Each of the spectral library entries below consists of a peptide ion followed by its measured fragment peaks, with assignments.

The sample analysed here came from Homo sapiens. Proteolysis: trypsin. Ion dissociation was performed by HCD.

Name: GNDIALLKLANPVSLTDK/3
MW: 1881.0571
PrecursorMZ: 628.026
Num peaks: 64
127.050 14
129.102 45 y1-H2O
147.113 10 y1
155.045 15 b2-NH3
157.133 8 IA-CO internal
169.134 7
172.071 39 b2
185.128 16 IA internal
198.087 5
201.123 18 SL internal
229.118 6 DI internal
230.077 6 ND internal
242.186 18 LK internal
252.061 7
262.140 10 y2
269.088 14 b3-H2O
270.071 20 b3-NH3
287.098 100 b3
298.212 14 IAL internal
300.155 11 DIA internal
337.150 16
354.176 6
355.160 39
355.270 6 LLK internal
358.136 7
363.187 21 y3
372.187 18 a4
380.216 23 y7^2+
383.155 9 b4-NH3
400.182 10 b4
410.240 5
413.239 8 DIAL internal
426.196 9
426.305 9 ALLK internal
436.180 6
443.222 5 a5
454.192 8 b5-NH3
471.219 7 b5
476.272 10 y4
521.384 5
539.390 17
563.303 46 y5
593.345 37 y11^2+
610.429 10
649.886 27 y12^2+
662.366 10 y6
680.358 4 b7-NH3
706.429 26 y13^2+
724.474 12
733.446 5
741.947 84 y14^2+
742.448 86 y14^2+ M+1
759.423 84 y7
798.490 18 y15^2+
798.989 19 y15^2+ M+1
856.003 17 y16^2+
856.504 21 y16^2+ M+1
873.466 35 y8
938.564 4 b9
944.503 49 y9
1057.588 53 y10
1123.651 6 b11
1185.680 22 y11
1298.771 7 y12
Confidence: very high